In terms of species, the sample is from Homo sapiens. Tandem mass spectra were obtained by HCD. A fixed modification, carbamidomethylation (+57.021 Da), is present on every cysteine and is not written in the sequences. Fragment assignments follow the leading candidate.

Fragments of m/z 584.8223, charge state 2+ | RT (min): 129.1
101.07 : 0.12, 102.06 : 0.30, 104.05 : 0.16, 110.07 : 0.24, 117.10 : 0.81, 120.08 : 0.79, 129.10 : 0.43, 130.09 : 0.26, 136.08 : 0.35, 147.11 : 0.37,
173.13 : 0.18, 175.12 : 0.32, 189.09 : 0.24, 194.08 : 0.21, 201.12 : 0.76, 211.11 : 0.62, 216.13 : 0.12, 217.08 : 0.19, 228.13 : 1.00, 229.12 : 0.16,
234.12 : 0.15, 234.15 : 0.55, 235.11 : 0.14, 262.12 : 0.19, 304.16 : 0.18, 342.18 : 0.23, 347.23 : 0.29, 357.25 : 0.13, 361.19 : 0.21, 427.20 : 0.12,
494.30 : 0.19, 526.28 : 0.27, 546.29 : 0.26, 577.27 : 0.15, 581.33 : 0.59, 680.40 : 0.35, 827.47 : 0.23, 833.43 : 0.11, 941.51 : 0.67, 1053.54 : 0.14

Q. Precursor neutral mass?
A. The neutral mass is 1167.630 Da, from (m/z − 1.00728) × 2.

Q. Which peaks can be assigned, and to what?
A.
101.07: imm Q
120.08: imm F
129.10: y1-H2O+
130.09: y1-NH3+
147.11: y1+
173.13: internal IS-CO
201.12: internal IS
211.11: b2-NH3+
216.13: y2-H2O+
228.13: b2+
234.12: internal NF-CO
234.15: y2+
235.11: internal SF
262.12: internal NF
342.18: b3+
347.23: y3+
361.19: internal NFV
494.30: y4+
526.28: y9-H2O++
581.33: y5+
680.40: y6+
827.47: y7+
941.51: y8+

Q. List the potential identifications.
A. VQNFVSFISK
Conf.: 99%

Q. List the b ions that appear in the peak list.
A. b2 and b3.

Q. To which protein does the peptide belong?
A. Enoyl-CoA delta isomerase 1, mitochondrial (ECI1, P42126), residues 274 to 283.

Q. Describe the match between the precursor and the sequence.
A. The error is +1.1 ppm relative to the theoretical m/z of 584.8217.